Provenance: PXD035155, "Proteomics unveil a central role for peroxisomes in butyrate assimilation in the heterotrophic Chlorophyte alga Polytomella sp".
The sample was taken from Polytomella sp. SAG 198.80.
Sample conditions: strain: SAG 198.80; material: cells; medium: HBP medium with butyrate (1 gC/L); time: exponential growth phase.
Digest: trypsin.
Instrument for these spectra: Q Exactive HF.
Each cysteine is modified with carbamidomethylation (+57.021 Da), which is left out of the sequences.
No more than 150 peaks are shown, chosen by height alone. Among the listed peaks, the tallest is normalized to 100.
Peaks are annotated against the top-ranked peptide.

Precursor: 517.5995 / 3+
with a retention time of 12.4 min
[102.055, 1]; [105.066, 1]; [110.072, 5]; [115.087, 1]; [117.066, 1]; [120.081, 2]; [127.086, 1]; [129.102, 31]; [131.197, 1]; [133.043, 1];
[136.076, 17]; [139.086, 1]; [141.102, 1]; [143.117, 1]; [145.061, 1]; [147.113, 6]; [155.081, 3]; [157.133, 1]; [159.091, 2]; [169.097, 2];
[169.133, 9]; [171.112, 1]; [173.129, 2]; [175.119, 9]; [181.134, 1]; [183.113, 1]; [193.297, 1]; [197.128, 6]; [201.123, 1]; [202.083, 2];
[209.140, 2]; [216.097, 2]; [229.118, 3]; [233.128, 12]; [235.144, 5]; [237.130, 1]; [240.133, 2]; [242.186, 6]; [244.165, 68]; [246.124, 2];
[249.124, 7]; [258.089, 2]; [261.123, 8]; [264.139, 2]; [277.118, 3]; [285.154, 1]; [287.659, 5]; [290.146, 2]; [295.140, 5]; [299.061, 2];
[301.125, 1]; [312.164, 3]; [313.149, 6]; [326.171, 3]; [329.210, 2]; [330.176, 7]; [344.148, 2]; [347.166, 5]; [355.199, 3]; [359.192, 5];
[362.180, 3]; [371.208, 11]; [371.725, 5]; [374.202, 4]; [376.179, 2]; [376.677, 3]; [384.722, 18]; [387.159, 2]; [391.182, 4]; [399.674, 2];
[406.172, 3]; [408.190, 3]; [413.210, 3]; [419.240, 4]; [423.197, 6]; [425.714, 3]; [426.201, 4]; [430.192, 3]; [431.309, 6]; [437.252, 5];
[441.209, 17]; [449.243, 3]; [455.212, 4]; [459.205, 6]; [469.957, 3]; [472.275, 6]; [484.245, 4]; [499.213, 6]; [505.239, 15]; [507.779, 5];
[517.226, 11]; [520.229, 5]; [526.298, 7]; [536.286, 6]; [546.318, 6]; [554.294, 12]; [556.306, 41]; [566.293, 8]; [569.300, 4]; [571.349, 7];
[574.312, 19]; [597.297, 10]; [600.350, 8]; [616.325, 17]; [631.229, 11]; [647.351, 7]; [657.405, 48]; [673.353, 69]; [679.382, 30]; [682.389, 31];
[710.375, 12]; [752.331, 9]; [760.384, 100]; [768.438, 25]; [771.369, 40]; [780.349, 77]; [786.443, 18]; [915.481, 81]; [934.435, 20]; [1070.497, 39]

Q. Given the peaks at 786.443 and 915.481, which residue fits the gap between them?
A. The spacing of 129.038 matches glutamate (E), whose residue mass is 129.043.

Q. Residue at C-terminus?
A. R, arginine.

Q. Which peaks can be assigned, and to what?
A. 102.055 [a1] | 120.081 [imm F] | 136.076 [imm Y] | 175.119 [y1] | 249.124 [a2] | 277.118 [b2] | 326.171 [internal PVE] | 329.210 [y5++] | 355.199 [internal PEK] | 371.208 [y9+++] | 384.722 [y6-H2O++] | 431.309 [y3] | 449.243 [y7-H2O++] | 455.212 [internal PVEE] | 507.779 [y8++] | 556.306 [y9++] | 657.405 [y5] | 768.438 [y6-H2O] | 786.443 [y6] | 915.481 [y7]

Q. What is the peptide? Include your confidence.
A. EFYPVEEPEKKR
Assignment confidence: near certain, 99%
Further peaks fit a co-eluting peptide: RDDEDKWVPCTK [z=3] - 147.113 [y1] | 387.159 [b3] | 408.190 [y3] | 505.239 [y4] | 631.229 [b5]